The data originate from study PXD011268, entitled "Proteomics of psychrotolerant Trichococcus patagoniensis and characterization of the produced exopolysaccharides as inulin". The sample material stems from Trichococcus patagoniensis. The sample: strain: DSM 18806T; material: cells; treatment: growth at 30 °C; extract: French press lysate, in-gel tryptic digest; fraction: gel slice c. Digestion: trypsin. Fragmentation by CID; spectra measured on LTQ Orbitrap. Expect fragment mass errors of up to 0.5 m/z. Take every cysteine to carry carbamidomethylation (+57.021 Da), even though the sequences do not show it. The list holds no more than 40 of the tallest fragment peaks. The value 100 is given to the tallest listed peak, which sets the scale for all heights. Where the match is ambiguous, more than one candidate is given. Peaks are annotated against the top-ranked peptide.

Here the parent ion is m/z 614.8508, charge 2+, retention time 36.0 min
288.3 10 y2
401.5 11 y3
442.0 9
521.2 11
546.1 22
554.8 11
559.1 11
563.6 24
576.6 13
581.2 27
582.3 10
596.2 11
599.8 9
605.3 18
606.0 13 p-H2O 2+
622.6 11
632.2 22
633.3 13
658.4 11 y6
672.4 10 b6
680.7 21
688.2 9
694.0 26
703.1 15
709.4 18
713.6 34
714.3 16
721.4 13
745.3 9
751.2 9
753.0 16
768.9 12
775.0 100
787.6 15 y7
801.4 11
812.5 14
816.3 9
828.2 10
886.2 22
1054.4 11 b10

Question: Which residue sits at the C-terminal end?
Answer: Arginine, written R.

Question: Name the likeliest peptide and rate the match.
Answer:
1) DNIVETVGIIR (confident, 99%)

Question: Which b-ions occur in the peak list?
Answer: b6 and b10.